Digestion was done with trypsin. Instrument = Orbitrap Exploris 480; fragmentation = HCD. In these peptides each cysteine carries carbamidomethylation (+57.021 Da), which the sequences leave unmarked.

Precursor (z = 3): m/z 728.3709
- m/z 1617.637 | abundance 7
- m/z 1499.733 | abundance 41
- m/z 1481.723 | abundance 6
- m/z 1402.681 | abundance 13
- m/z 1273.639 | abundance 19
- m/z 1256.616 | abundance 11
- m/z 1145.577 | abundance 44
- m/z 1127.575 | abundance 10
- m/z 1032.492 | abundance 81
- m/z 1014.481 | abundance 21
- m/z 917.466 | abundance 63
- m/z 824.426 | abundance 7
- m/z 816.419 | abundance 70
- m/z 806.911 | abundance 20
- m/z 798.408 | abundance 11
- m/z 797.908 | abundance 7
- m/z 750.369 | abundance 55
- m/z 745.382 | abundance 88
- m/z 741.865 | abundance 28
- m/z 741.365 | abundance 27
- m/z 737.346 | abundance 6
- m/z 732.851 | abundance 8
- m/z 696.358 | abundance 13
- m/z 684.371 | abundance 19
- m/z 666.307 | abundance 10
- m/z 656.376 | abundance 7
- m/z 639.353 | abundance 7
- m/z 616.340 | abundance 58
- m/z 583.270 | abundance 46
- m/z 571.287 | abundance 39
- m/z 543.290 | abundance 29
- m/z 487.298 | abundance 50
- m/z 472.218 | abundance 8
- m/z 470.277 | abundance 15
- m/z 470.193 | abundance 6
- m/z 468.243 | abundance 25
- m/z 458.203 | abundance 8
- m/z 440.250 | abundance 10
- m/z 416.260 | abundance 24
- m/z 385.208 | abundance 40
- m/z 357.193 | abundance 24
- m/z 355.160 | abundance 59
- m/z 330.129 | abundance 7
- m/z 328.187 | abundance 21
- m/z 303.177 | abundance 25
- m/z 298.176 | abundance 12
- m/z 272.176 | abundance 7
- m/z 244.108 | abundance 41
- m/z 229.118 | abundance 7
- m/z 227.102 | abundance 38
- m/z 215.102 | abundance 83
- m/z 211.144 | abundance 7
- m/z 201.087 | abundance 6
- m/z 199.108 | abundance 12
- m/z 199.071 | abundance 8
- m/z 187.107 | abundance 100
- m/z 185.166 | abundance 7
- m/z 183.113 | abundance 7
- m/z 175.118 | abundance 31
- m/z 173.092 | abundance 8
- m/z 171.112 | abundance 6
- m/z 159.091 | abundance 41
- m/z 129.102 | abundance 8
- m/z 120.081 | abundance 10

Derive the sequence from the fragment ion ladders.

The precursor sits at m/z 728.3709 with charge 3+, so the neutral mass is 2182.091 Da.

y ladder, starting at 19.018 for water plus a proton, read from the C-terminus:
y1 175.118: +156.100 = R
y2 303.177: +128.059 = Q
y3 416.260: +113.083 = L/I
y4 487.298: +71.038 = A
y5 616.340: +129.042 = E
y6 745.382: +129.042 = E
y7 816.419: +71.037 = A
y8 917.466: +101.047 = T
y9 1032.492: +115.026 = D
y10 1145.577: +113.085 = L/I
y11 1273.639: +128.062 = Q
y12 1402.681: +129.042 = E
y13 1499.733: +97.052 = P
Delta mass, final y ion to intact peptide (MH+): 683.37 = a gap (residues unknown)

In the b series, reading runs from the N-terminus and begins at a proton (1.007):
b2 215.102: +214.095 = a gap consistent with D + V
b3 328.187: +113.085 = L/I
b4 385.208: +57.021 = G
b5 571.287: +186.079 = W
b6 684.371: +113.084 = L/I

Partial sequence: (214.095 Da)LGWLPEQLDTAEEALQR. Mass does not tell L from I, so L stands for either.

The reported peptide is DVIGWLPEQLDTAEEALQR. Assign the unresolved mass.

Gap 214.095 -> DV (214.095)
The peptide's calculated mass is 2182.091 Da.

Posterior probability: 99%
Interpreted peaks: 159.091 (Imm-W), 171.112 (internal IG), 173.092 (internal TA), 175.118 (y1), 187.107 (a2), 199.108 (internal PE-CO), 201.087 (internal AE), 211.144 (internal LP), 215.102 (b2), 227.102 (internal PE), 229.118 (internal LD), 244.108 (internal GW), 303.177 (y2), 328.187 (b3), 330.129 (internal AEE), 355.160 (internal PEQ), 357.193 (internal IGW), 385.208 (b4), 416.260 (y3), 468.243 (internal LPEQ), 470.277 (internal IGWL), 487.298 (y4), 543.290 (a5), 571.287 (b5), 583.270 (internal PEQLD), 616.340 (y5), 656.376 (a6), 684.371 (b6), 741.365 (y13-H2O++), 741.865 (y13-H2O++ isotope), 745.382 (y6), 750.369 (y13++), 797.908 (y14-H2O++), 798.408 (y7-H2O), 806.911 (y14++), 816.419 (y7), 917.466 (y8), 1014.481 (y9-H2O), 1032.492 (y9), 1127.575 (y10-H2O), 1145.577 (y10), 1256.616 (y11-NH3), 1273.639 (y11), 1402.681 (y12), 1481.723 (y13-H2O), 1499.733 (y13)